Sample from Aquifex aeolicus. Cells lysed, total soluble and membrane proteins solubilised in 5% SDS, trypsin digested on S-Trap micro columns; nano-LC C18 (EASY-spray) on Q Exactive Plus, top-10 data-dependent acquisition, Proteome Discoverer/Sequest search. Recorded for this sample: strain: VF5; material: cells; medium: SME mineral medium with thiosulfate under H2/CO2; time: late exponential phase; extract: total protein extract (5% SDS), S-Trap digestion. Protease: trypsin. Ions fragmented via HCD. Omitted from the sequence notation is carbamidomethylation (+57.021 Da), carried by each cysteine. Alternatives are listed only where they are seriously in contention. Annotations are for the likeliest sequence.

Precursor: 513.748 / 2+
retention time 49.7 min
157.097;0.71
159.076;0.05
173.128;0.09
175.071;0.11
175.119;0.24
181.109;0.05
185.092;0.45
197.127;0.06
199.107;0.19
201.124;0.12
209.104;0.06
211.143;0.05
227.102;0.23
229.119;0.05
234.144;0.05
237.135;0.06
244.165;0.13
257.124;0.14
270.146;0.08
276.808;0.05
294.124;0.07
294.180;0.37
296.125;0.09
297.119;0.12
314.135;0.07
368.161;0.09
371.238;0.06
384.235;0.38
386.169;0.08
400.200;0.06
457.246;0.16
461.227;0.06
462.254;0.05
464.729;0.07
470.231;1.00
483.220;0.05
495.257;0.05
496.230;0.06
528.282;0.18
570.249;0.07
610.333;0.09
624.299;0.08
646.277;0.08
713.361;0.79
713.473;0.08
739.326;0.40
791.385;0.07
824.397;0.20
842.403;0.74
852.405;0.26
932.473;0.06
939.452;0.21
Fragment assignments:
- a2, 157.097
- b2, 185.092
- internal PE-CO, 199.107
- internal PE, 227.102
- internal GQA, 257.124
- y2, 294.180
- b3-H2O, 296.125
- b3, 314.135
- internal EGQA, 386.169
- y3, 457.246
- y8-H2O++, 461.227
- y8++, 470.231
- internal PEGQA, 483.220
- y4, 528.282
- b6, 570.249
- internal PEGQAY, 646.277
- y6, 713.361
- y7-H2O, 824.397
- y7, 842.403
- y8, 939.452
Proposed sequence: SPEGQAYFK (0.99)
Monoisotopic mass: 1025.4818 Da | Explained intensity: 64% | Bond coverage: 6 of 8 | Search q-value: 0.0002 | Residues whose order the peaks leave open: G4-Q5, F8-K9